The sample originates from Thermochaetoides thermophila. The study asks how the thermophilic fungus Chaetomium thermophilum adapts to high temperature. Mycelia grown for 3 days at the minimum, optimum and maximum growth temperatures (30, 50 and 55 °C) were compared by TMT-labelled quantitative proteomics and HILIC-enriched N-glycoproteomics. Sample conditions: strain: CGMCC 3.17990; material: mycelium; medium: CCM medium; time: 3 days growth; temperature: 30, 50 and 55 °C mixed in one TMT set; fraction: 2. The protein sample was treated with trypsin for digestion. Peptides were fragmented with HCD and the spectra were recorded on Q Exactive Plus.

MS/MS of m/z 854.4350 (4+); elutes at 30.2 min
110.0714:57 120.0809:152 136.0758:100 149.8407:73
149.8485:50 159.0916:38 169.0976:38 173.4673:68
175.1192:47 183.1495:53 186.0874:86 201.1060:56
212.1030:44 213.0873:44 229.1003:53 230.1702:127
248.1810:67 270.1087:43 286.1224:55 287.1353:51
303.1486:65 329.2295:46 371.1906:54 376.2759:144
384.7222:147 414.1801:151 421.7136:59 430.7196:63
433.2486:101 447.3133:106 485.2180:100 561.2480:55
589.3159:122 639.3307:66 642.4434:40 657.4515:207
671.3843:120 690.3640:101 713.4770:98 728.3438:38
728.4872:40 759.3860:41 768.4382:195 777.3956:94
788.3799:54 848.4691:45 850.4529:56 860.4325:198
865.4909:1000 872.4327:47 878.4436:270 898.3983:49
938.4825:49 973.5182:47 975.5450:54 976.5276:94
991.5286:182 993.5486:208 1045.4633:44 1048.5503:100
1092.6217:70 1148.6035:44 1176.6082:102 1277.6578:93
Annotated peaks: 175.1192: y1; 671.3843: y7; 768.4382: y8; 384.7222: y8^2+; 865.4909: y9; 433.2486: y9^2+; 993.5486: y10; 1092.6217: y11; 589.3159: b4; 690.3640: b5; 777.3956: b6; 878.4436: b7; 991.5286: b8; 1048.5503: b9; 1176.6082: b10; 1277.6578: b11; 848.4691: y9-NH3; 975.5450: y10-H2O; 976.5276: y10-NH3; 759.3860: b6-H2O; 860.4325: b7-H2O; 973.5182: b8-H2O; 850.4529: a7; 169.0976: AP internal; 186.0874: GQ internal; 201.1060: PM-CO internal; 229.1003: PM internal; 286.1224: PMG internal; 287.1353: GQT internal; 414.1801: PMGQ internal; 485.2180: PMGQA internal; 561.2480: PMGQF internal; 120.0809: imm F; 230.1702: whole tag
Assignment: [TMT6plex]-SSGQTSTIGQTPMGQAPMGQFVQPPPSAGALR selected as M+1, fairly high, 85%
Mods: a TMT 6/10/11-plex tag on the N-terminus
Chemical formula: C143[13C]4H238N41[15N]O47S2
Calculated monoisotopic mass: 3412.7070 Da
Matched intensity: 69%
Backbone bonds with an ion: 14 of 31
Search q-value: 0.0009
Neutral mass: 3413.711 Da (M+1 peak)